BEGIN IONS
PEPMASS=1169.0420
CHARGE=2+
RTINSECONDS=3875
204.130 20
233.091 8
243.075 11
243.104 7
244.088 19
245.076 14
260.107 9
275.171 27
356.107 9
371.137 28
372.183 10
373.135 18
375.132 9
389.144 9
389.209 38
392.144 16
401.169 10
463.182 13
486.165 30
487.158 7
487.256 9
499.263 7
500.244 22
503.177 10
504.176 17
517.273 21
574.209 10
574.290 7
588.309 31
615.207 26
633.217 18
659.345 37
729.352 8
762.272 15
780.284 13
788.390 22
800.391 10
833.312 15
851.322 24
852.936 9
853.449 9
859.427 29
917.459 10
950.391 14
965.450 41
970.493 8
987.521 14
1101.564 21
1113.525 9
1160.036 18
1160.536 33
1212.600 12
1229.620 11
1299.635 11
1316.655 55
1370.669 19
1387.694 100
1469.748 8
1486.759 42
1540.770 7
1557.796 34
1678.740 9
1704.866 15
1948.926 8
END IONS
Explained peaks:
| m/z | ion |
|---|---|
| 275.171 | y3 |
| 517.273 | y5 |
| 588.309 | y6 |
| 659.345 | y7 |
| 788.390 | y8 |
| 859.427 | y9 |
| 987.521 | y10 |
| 1101.564 | y11 |
| 1229.620 | y12 |
| 1316.655 | y13 |
| 1387.694 | y14 |
| 1486.759 | y15 |
| 1557.796 | y16 |
| 1704.866 | y17 |
| 852.936 | y17²⁺ |
| 917.459 | y18²⁺ |
| 1948.926 | y19 |
| 389.144 | b3 |
| 504.176 | b4 |
| 633.217 | b5 |
| 780.284 | b6 |
| 851.322 | b7 |
| 950.391 | b8 |
| 1678.740 | b15 |
| 372.183 | y4-NH3 |
| 500.244 | y5-NH3 |
| 970.493 | y10-NH3 |
| 1212.600 | y12-NH3 |
| 1299.635 | y13-NH3 |
| 1370.669 | y14-NH3 |
| 1540.770 | y16-NH3 |
| 371.137 | b3-H2O |
| 486.165 | b4-H2O |
| 615.207 | b5-H2O |
| 762.272 | b6-H2O |
| 833.312 | b7-H2O |
| 1160.036 | precursor-H2O²⁺ |
| 1160.536 | precursor-NH3²⁺ |
| 245.076 | int. DE |
| 260.107 | int. MQ |
| 373.135 | int. QDE |
| 375.132 | int. MQD |
| 392.144 | int. DEF |
| 463.182 | int. DEFA |
Ranked matches:
* EMQDEFAVASQNKAEAAQNAGK 0.99
Mods: none; Formula: C96H153N29O37S; Calculated mass: 2336.0703 Da; Source protein: Acetyl-CoA acetyltransferase (phbA, Q5LXA8); Order not fixed by the main ion series: E1-Q3, Q18-N19, A20-K22

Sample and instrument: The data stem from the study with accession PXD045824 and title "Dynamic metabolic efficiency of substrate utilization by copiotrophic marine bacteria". Species in the dataset: Alteromonas macleodii and Ruegeria pomeroyi DSS-3. Protein extracts, tryptic digest; trap and C18 Reprosil-Gold nanoLC column, 190 min formic acid/acetonitrile gradient; Orbitrap Fusion, orbitrap MS1 at 240000 resolution, data-dependent ion-trap MS/MS, label-free. Sample details: strain: DSS-3; material: cells; medium: glucose + acetate. The protease used was trypsin. Data acquired on Orbitrap Fusion.